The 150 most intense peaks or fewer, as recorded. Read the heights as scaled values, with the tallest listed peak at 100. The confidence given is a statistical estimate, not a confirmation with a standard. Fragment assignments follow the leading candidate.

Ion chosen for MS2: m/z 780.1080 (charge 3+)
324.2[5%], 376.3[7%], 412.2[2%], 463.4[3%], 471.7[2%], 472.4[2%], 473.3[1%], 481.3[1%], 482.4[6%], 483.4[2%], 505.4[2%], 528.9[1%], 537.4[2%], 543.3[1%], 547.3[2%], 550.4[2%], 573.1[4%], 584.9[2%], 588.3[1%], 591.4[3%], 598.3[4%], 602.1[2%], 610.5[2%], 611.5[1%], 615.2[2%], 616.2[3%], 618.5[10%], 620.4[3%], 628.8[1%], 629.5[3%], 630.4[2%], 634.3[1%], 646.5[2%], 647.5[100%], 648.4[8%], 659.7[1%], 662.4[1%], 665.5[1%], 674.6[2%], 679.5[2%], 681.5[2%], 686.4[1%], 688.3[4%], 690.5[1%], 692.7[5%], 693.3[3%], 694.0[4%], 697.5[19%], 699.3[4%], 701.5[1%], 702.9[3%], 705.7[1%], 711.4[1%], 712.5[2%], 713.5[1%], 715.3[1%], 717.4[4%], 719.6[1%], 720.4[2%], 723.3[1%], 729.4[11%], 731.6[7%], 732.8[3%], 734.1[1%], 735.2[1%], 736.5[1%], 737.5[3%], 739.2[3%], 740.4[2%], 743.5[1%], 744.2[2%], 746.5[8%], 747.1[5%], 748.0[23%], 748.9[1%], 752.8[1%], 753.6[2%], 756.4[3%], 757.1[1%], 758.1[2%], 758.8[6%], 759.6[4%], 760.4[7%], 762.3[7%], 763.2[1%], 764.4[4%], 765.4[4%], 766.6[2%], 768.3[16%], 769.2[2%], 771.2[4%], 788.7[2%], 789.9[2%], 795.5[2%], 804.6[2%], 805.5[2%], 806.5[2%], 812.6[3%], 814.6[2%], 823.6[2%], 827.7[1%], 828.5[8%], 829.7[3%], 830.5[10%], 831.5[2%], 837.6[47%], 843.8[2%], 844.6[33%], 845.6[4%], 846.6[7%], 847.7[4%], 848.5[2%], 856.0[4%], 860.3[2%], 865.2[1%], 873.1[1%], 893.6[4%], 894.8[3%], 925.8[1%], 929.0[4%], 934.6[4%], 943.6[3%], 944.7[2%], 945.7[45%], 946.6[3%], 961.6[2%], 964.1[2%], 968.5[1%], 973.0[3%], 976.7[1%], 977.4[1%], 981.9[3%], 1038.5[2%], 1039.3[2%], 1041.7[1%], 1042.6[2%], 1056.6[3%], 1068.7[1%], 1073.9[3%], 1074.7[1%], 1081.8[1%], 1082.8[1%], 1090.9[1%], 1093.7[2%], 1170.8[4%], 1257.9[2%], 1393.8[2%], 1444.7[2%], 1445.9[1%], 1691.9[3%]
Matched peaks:
376.3 y1+
463.4 y2+
550.4 y3+
647.5 y4+
760.4 y5+
934.6 y7+
584.9 y9++
697.5 y11++
748.0 y12++
618.5 b3+
731.6 b4+
844.6 b5+
945.7 b6+
1170.8 b8+
746.5 b11++
1691.9 b13+
846.6 b13++
830.5 y6-NH3+
620.4 b9-H2O++
837.6 b13-H2O++
648.4 y4+ iso1
831.5 y6-NH3+ iso1
845.6 b5+ iso1
946.6 b6+ iso1
Likeliest peptide: [TMT6plex]-QFILLTPQSM[Oxidation]SSLPSSK[TMT6plex]
P(correct): 0.99
Formula: C99[13C]8H178N22[15N]2O31S | Calculated monoisotopic mass: 2337.3020 Da | From protein: Structural maintenance of chromosomes protein 6 (SMC6, Q96SB8) | Residues: 1044-1060 | Protein's organism: Homo sapiens | Precursor neutral mass: 2337.302 Da | Residues the ladder does not order: Q1-I3, P7-Q8, S9-M10

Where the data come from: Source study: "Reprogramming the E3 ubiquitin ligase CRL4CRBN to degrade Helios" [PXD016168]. Derived from Homo sapiens. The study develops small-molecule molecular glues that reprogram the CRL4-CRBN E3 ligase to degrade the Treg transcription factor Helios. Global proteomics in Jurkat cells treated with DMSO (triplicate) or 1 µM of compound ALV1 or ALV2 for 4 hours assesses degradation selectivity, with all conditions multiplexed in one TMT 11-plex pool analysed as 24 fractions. Experimental condition: run type: fraction series; strain: Jurkat; material: cells; health: T-cell acute lymphoblastic leukemia cell line; time: 4 hours; tmt channels: vehicle (DMSO) x3, ALV1 1 µM, ALV2 1 µM; fraction: 16. The protein sample was treated with trypsin for digestion. Instrument: Orbitrap Fusion Lumos; fragmentation: CID. Expect fragment mass errors of up to 0.5 m/z.